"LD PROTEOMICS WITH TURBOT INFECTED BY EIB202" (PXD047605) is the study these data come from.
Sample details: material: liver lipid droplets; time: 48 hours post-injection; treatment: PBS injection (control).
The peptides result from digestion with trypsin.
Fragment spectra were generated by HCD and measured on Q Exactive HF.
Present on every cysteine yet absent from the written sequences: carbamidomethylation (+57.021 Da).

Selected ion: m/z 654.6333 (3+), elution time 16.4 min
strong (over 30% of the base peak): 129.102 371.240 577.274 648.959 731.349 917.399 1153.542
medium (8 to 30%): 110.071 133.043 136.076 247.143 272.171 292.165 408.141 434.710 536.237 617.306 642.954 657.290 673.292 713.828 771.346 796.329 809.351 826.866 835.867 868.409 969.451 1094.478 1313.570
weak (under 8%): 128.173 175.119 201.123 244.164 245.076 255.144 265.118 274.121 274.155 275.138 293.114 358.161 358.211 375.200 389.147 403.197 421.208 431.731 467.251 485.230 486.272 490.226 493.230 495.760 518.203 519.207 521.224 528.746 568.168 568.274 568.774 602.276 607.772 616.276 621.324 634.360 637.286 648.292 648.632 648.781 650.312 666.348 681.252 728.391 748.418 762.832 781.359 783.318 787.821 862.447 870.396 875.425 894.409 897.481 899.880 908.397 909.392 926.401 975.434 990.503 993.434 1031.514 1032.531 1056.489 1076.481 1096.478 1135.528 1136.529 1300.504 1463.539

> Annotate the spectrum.
y1 +R = 175.119, y2 +P = 272.171, y3 +V = 371.240, y4 +D = 486.272, y5 +M = 617.306, y6 +N = 731.349, y7 +H = 868.409, y7++ = 434.710, y8 +T = 969.451, y8++ = 485.230, y9 +S = 1056.489, y9++ = 528.746, y10 +P = 1153.542, y10++ = 577.274, y11 +C = 1313.570, y11++ = 657.290, y12++ +I = 713.828, y13++ +D = 771.346, y14++ +E = 835.867, y15++ +Y = 917.399, b2 +KY = 292.165, b3 +E = 421.208, b4 +D = 536.237, b6 +IC = 809.351, b8 +PS = 993.434, b9 +T = 1094.478, b10++ +H = 616.276, b11++ +N = 673.292, b13++ +MD = 796.329, y2-NH3 = 255.144, y10-H2O = 1135.528, y10-H2O++ = 568.274, y11-NH3++ = 648.781, y13-NH3++ = 762.832, y14-H2O++ = 826.866, y15-H2O++ = 908.397, b2-H2O = 274.155, b2-NH3 = 275.138, b3-H2O = 403.197, b4-NH3 = 519.207, b9-H2O = 1076.481, b13-NH3++ = 787.821, a6 = 781.359, prec-H2O+++ = 648.632, prec-NH3+++ = 648.959, internal ED = 245.076, internal YE-CO = 265.118, internal IC = 274.121, internal YE = 293.114, internal EDI = 358.161, internal DIC = 389.147, internal YED = 408.141, internal YEDI = 521.224, immonium H = 110.071, immonium C(cam) = 133.043, immonium Y = 136.076, y10-H2O++ iso1 = 568.774

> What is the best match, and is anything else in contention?
KYEDICPSTHNMDVPR - 99%
Apparently also in the isolation window: RPPSPVNNAGVM(ox)EQLNPK (3+, m/z 655.34): y2 = 244.164, y3 = 358.211, y6 = 728.391, b8 = 862.447, y7 = 875.425, y9 = 1031.514